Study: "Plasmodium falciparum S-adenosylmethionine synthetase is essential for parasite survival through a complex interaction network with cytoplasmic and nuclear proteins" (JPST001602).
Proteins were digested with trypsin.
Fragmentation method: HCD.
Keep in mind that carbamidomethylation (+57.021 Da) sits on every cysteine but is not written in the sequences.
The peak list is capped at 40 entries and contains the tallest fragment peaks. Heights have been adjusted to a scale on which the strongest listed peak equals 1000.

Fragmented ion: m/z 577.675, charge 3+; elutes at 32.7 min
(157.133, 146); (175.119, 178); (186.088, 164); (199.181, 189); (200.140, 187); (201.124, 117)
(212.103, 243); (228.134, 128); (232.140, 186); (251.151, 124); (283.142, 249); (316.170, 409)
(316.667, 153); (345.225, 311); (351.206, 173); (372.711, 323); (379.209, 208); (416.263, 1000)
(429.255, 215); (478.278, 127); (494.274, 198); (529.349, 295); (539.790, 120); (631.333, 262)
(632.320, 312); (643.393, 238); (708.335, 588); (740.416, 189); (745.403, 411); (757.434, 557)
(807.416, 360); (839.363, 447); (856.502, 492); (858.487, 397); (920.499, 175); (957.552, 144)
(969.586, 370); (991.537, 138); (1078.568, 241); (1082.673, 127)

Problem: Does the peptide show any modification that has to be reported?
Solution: Modifications to report: none.

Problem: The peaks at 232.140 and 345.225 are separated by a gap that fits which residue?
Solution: Taking the difference yields 113.085, in agreement with leucine or isoleucine (L/I), residue mass 113.084.

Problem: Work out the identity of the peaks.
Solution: y(1) (175.119); y(2) (232.140); y(3) (345.225); y(4) (416.263); y(5) (529.349); y(6) (643.393); y(7) (757.434); y(8) (856.502); y(9) (969.586); y(10) (1082.673); b(2) (186.088); b(5)-H2O (494.274); b(6)-H2O (631.333); b(6)-NH3 (632.320); b(6)-H2O++ (316.170); b(7)-NH3 (745.403); b(7)-H2O++ (372.711); b(8)-NH3 (858.487); b(8)-H2O++ (429.255); b(9)-NH3 (957.552); int(VQ-CO) (200.140); int(VQ) (228.134); int(HL) (251.151); int(QHL) (379.209); int(VQHL) (478.278)

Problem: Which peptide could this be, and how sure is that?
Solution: QGVVQHLLVNNLAIGR (high, 99%)

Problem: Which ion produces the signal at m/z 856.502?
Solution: It is y(8) at m/z 856.502: the last 8 residues (VNNLAIGR), charge 1+.

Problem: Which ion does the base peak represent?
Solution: The signal at m/z 416.263 corresponds to y(4), namely the last 4 residues (AIGR), charge 1+.